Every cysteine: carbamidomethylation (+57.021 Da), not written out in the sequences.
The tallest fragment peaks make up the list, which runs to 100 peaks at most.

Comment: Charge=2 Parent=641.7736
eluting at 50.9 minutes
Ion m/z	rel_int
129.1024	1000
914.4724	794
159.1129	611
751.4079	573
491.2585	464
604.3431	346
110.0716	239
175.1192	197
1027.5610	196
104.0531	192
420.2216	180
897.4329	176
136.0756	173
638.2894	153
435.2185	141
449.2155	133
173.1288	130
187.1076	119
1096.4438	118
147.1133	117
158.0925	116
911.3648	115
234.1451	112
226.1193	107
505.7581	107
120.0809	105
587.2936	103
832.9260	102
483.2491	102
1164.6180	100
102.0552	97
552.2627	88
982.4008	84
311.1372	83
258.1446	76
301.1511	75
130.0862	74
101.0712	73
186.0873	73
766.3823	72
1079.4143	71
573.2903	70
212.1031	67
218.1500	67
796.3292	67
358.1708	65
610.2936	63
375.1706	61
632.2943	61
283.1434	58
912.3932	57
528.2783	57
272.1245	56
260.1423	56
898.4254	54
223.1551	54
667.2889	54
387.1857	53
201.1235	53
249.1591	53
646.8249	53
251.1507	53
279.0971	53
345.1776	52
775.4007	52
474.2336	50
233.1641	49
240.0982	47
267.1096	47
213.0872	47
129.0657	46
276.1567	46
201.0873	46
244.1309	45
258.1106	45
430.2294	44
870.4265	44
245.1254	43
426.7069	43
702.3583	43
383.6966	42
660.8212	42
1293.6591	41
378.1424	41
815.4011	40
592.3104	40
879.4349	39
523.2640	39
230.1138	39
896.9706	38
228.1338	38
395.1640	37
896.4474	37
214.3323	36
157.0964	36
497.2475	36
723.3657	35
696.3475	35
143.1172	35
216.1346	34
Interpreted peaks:
immonium E	102.0552
immonium F	120.0809
y1-H2O	129.1024
y1-NH3	130.0862
y1	147.1133
a2	159.1129
b2	187.1076
y2-H2O	258.1446
y2	276.1567
b3-H2O	283.1434
b3	301.1511
y3-H2O	387.1857
y4	552.2627
y5	667.2889
y6	796.3292
y7	911.3648
y8	982.4008
y9-NH3	1079.4143
y9	1096.4438
Best hit: SVNADEDFEEK
P(correct): 0.99
Error: -2.7 ppm
Cleavages seen: 8 of 10
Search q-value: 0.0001
Source protein: threonine--tRNA ligase (DPMN_048285, A0A9D4DAY6)
Location: 691-701
Neutral mass: 1281.533 Da
Order not shown by the fragments: S1-V2, F8-E9
Another precursor seems to contribute: MKDKQEHIYFIAGTSR (3+, m/z 642.00): y1 175.1192, b2 260.1423, b3 375.1706, y4 420.2216, y5 491.2585, y6 604.3431, y7 751.4079, y8 914.4724, y9 1027.5610, y10 1164.6180, y11 1293.6591

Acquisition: The sample was sourced from Dreissena rostriformis bugensis. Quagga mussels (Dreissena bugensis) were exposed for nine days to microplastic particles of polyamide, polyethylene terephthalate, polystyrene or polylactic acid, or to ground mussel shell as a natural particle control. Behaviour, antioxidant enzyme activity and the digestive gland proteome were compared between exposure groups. Peptides were generated by digestion with trypsin. What were the spectra measured on? Q Exactive HF-X.